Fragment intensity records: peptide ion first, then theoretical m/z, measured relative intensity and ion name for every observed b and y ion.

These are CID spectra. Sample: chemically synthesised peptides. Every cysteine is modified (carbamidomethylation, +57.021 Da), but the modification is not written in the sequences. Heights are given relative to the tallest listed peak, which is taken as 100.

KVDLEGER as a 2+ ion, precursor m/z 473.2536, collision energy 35
Mz = 175.12, rel = 5, ion = y1+
Mz = 228.17, rel = 8, ion = b2+
Mz = 343.20, rel = 15, ion = b3+
Mz = 359.67, rel = 2, ion = y6++
Mz = 361.18, rel = 26, ion = y3+
Mz = 409.21, rel = 14, ion = y7++
Mz = 456.28, rel = 22, ion = b4+
Mz = 490.23, rel = 18, ion = y4+
Mz = 585.32, rel = 11, ion = b5+
Mz = 603.31, rel = 35, ion = y5+
Mz = 718.34, rel = 100, ion = y6+
Mz = 771.39, rel = 5, ion = b7+
Mz = 817.41, rel = 63, ion = y7+

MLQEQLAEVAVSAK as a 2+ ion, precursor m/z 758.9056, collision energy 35
Mz = 218.15, rel = 2, ion = y2+
Mz = 245.13, rel = 4, ion = b2+
Mz = 305.18, rel = 49, ion = y3+
Mz = 373.19, rel = 14, ion = b3+
Mz = 404.25, rel = 32, ion = y4+
Mz = 444.26, rel = 2, ion = y9++
Mz = 475.29, rel = 46, ion = y5+
Mz = 502.23, rel = 15, ion = b4+
Mz = 508.29, rel = 2, ion = y10++
Mz = 572.81, rel = 3, ion = y11++
Mz = 574.36, rel = 32, ion = y6+
Mz = 630.29, rel = 25, ion = b5+
Mz = 636.84, rel = 62, ion = y12++
Mz = 693.39, rel = 16, ion = y13++
Mz = 703.40, rel = 53, ion = y7+
Mz = 743.38, rel = 47, ion = b6+
Mz = 774.44, rel = 100, ion = y8+
Mz = 814.41, rel = 20, ion = b7+
Mz = 887.52, rel = 64, ion = y9+
Mz = 943.46, rel = 17, ion = b8+
Mz = 1015.58, rel = 39, ion = y10+
Mz = 1042.52, rel = 33, ion = b9+
Mz = 1113.56, rel = 35, ion = b10+
Mz = 1144.62, rel = 47, ion = y11+
Mz = 1212.63, rel = 42, ion = b11+
Mz = 1272.68, rel = 17, ion = y12+
Mz = 1299.66, rel = 6, ion = b12+
Mz = 1370.70, rel = 6, ion = b13+

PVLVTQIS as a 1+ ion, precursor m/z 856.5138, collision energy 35
Mz = 310.21, rel = 4, ion = b3+
Mz = 409.28, rel = 9, ion = b4+
Mz = 448.24, rel = 2, ion = y4+
Mz = 510.33, rel = 8, ion = b5+
Mz = 547.31, rel = 2, ion = y5+
Mz = 638.39, rel = 37, ion = b6+
Mz = 660.39, rel = 3, ion = y6+
Mz = 751.47, rel = 100, ion = b7+
Mz = 759.46, rel = 1, ion = y7+

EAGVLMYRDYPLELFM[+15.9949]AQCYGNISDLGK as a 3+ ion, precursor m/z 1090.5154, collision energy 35
Mz = 317.22, rel = 4, ion = y3+
Mz = 357.18, rel = 2, ion = b4+
Mz = 373.71, rel = 2, ion = y7++
Mz = 432.25, rel = 10, ion = y4+
Mz = 460.74, rel = 1, ion = b8++
Mz = 470.26, rel = 3, ion = b5+
Mz = 483.75, rel = 2, ion = y9++
Mz = 518.25, rel = 3, ion = b9++
Mz = 519.28, rel = 27, ion = y5+
Mz = 563.76, rel = 3, ion = y10++
Mz = 599.78, rel = 4, ion = b10++
Mz = 601.30, rel = 4, ion = b6+
Mz = 627.79, rel = 8, ion = y11++
Mz = 632.36, rel = 12, ion = y6+
Mz = 648.31, rel = 2, ion = b11++
Mz = 663.31, rel = 5, ion = y12++
Mz = 704.85, rel = 4, ion = b12++
Mz = 736.83, rel = 7, ion = y13++
Mz = 746.40, rel = 17, ion = y7+
Mz = 764.36, rel = 5, ion = b7+
Mz = 769.37, rel = 10, ion = b13++
Mz = 803.43, rel = 44, ion = y8+
Mz = 810.36, rel = 8, ion = y14++
Mz = 825.91, rel = 8, ion = b14++
Mz = 866.91, rel = 7, ion = y15++
Mz = 899.45, rel = 16, ion = b15++
Mz = 920.47, rel = 13, ion = b8+
Mz = 931.43, rel = 8, ion = y16++
Mz = 966.49, rel = 43, ion = y9+
Mz = 972.97, rel = 15, ion = b16++
Mz = 987.97, rel = 9, ion = y17++
Mz = 1008.48, rel = 32, ion = b17++
Mz = 1035.49, rel = 14, ion = b9+
Mz = 1036.49, rel = 54, ion = y18++
Mz = 1072.51, rel = 100, ion = b18++
Mz = 1118.03, rel = 6, ion = y19++
Mz = 1126.52, rel = 45, ion = y10+
Mz = 1152.53, rel = 26, ion = b19++
Mz = 1175.54, rel = 8, ion = y20++
Mz = 1198.56, rel = 40, ion = b10+
Mz = 1234.06, rel = 17, ion = b20++
Mz = 1253.59, rel = 14, ion = y21++
Mz = 1254.58, rel = 27, ion = y11+
Mz = 1262.57, rel = 9, ion = b21++
Mz = 1295.61, rel = 4, ion = b11+
Mz = 1319.59, rel = 24, ion = b22++
Mz = 1325.62, rel = 36, ion = y12+
Mz = 1335.12, rel = 18, ion = y22++
Mz = 1376.13, rel = 83, ion = b23++
Mz = 1400.64, rel = 10, ion = y23++
Mz = 1408.69, rel = 16, ion = b12+
Mz = 1419.65, rel = 26, ion = b24++
Mz = 1457.18, rel = 16, ion = y24++
Mz = 1472.65, rel = 22, ion = y13+
Mz = 1477.16, rel = 24, ion = b25++
Mz = 1506.72, rel = 3, ion = y25++
Mz = 1533.71, rel = 70, ion = b26++
Mz = 1535.23, rel = 34, ion = y26++
Mz = 1537.74, rel = 17, ion = b13+
Mz = 1562.22, rel = 9, ion = b27++
Mz = 1570.75, rel = 4, ion = y27++
Mz = 1619.72, rel = 11, ion = y14+
Mz = 1650.82, rel = 13, ion = b14+
Mz = 1732.80, rel = 7, ion = y15+
Mz = 1797.89, rel = 7, ion = b15+
Mz = 1861.85, rel = 2, ion = y16+
Mz = 1944.92, rel = 2, ion = b16+

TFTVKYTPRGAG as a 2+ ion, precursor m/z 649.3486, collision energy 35
Mz = 249.12, rel = 9, ion = b2+
Mz = 350.17, rel = 11, ion = b3+
Mz = 421.23, rel = 3, ion = b7++
Mz = 425.23, rel = 13, ion = y8++
Mz = 449.24, rel = 5, ion = b4+
Mz = 457.25, rel = 18, ion = y5+
Mz = 474.77, rel = 6, ion = y9++
Mz = 525.29, rel = 34, ion = y10++
Mz = 547.80, rel = 5, ion = b9++
Mz = 558.30, rel = 31, ion = y6+
Mz = 577.33, rel = 3, ion = b5+
Mz = 598.82, rel = 4, ion = y11++
Mz = 611.83, rel = 5, ion = b11++
Mz = 721.36, rel = 100, ion = y7+
Mz = 740.40, rel = 12, ion = b6+
Mz = 841.45, rel = 9, ion = b7+
Mz = 849.46, rel = 53, ion = y8+
Mz = 948.53, rel = 15, ion = y9+
Mz = 1049.57, rel = 8, ion = y10+

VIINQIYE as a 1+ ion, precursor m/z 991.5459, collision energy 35
Mz = 311.12, rel = 2, ion = y2+
Mz = 326.24, rel = 2, ion = b3+
Mz = 424.21, rel = 5, ion = y3+
Mz = 440.29, rel = 3, ion = b4+
Mz = 552.27, rel = 6, ion = y4+
Mz = 568.35, rel = 46, ion = b5+
Mz = 666.31, rel = 13, ion = y5+
Mz = 681.43, rel = 100, ion = b6+
Mz = 779.39, rel = 11, ion = y6+
Mz = 844.49, rel = 60, ion = b7+

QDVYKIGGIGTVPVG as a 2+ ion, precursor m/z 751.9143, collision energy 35
Mz = 244.09, rel = 1, ion = b2+
Mz = 272.16, rel = 46, ion = y3+
Mz = 343.16, rel = 5, ion = b3+
Mz = 371.23, rel = 4, ion = y4+
Mz = 499.31, rel = 7, ion = y11++
Mz = 506.22, rel = 6, ion = b4+
Mz = 516.28, rel = 2, ion = b10++
Mz = 529.30, rel = 10, ion = y6+
Mz = 566.80, rel = 2, ion = b11++
Mz = 580.84, rel = 2, ion = y12++
Mz = 616.34, rel = 11, ion = b12++
Mz = 630.37, rel = 3, ion = y13++
Mz = 634.32, rel = 7, ion = b5+
Mz = 642.38, rel = 4, ion = y7+
Mz = 664.86, rel = 5, ion = b13++
Mz = 687.89, rel = 2, ion = y14++
Mz = 699.40, rel = 6, ion = y8+
Mz = 714.40, rel = 19, ion = b14++
Mz = 804.43, rel = 5, ion = b7+
Mz = 861.45, rel = 4, ion = b8+
Mz = 869.51, rel = 10, ion = y10+
Mz = 974.53, rel = 23, ion = b9+
Mz = 997.60, rel = 8, ion = y11+
Mz = 1031.55, rel = 3, ion = b10+
Mz = 1132.60, rel = 6, ion = b11+
Mz = 1160.67, rel = 9, ion = y12+
Mz = 1231.67, rel = 100, ion = b12+
Mz = 1259.74, rel = 3, ion = y13+
Mz = 1328.72, rel = 1, ion = b13+